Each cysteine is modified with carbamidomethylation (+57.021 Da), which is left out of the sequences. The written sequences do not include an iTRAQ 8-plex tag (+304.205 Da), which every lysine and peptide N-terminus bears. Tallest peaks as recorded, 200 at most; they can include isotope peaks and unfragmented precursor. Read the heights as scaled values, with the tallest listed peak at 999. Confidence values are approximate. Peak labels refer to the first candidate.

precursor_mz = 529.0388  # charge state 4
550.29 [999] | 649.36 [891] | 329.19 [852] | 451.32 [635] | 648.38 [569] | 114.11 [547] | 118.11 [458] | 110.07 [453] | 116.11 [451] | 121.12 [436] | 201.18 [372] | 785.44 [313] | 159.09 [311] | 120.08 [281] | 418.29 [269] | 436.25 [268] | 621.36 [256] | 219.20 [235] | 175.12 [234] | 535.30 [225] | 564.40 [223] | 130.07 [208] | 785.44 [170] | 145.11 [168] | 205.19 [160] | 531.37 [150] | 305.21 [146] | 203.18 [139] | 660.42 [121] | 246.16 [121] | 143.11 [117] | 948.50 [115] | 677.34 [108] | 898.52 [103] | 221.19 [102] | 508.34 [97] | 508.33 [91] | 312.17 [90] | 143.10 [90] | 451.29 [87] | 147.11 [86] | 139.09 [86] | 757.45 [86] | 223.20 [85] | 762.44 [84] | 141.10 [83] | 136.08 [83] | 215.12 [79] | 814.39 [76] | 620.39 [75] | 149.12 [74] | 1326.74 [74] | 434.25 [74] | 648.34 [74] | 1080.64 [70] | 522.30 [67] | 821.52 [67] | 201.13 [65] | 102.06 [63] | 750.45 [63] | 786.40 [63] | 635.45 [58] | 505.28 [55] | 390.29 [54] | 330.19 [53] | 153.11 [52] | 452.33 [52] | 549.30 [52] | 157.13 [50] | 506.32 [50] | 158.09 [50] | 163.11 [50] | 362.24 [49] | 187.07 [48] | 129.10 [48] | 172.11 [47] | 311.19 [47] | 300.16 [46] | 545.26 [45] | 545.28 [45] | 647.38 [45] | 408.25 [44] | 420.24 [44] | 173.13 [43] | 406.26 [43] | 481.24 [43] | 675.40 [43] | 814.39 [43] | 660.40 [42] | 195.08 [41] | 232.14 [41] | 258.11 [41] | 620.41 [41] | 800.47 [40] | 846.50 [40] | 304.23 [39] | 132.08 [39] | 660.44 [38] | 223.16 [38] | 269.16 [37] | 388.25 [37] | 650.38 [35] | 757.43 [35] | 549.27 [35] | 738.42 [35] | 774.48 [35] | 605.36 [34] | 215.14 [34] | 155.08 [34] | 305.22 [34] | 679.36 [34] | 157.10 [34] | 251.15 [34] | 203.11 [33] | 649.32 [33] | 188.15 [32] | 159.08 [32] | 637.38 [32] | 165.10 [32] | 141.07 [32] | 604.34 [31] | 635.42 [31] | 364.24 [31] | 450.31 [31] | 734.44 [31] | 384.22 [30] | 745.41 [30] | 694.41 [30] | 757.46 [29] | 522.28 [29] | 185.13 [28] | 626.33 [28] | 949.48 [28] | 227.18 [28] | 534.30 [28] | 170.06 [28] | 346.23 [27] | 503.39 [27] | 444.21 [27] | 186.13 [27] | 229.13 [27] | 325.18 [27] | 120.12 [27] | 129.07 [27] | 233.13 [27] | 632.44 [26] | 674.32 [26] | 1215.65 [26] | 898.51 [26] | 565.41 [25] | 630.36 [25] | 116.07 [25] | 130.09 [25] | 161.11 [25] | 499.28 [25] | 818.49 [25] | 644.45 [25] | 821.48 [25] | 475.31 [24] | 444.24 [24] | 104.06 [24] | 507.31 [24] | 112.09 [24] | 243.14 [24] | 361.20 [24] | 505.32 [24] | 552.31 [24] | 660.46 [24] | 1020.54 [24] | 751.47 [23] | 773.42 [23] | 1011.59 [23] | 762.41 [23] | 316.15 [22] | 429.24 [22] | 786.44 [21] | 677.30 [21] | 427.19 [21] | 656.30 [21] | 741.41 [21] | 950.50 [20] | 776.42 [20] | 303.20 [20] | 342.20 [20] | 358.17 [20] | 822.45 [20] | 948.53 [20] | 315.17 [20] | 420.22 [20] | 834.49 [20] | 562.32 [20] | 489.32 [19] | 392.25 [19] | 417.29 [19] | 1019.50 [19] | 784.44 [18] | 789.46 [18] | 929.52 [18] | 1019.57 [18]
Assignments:
110.07  imm(H)
112.09  imm(R-NH3)
114.11  tag reporter
116.11  tag reporter
118.11  tag reporter
120.12  tag reporter
158.09  y1-NH3
165.10  y3 2+
175.12  y1
232.14  y2
312.17  y3-NH3
329.19  y3
342.20  int LDL
384.22  b4-H2O 2+
406.26  b1
427.19  y4-NH3
429.24  int LSLD
444.21  y4
506.32  b6 2+
507.31  a2
535.30  b2
545.28  y5
620.39  a3
630.36  b3-H2O
648.38  b3
656.30  y6-H2O
674.32  y6
757.45  a4
785.44  b4
786.44  b4 M+1
898.52  b5
1080.64  b7-H2O
1326.74  b9
Rank 1: TELHILSLDLETDPGR
Reliability: 99%
Next best: none in contention
Mods: only the fixed ones
Elemental formula: C85[13C]7H153N24[15N]O31
Precursor mass error: -5.1 ppm
Matched intensity: 29%
Bonds covered: 13 of 15
Precursor neutral mass: 2112.126 Da
Residues whose order the peaks leave open: S7-D9

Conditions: Sampled organism(s): Felis catus. Proteolytic enzyme: trypsin. MS used: TripleTOF 5600.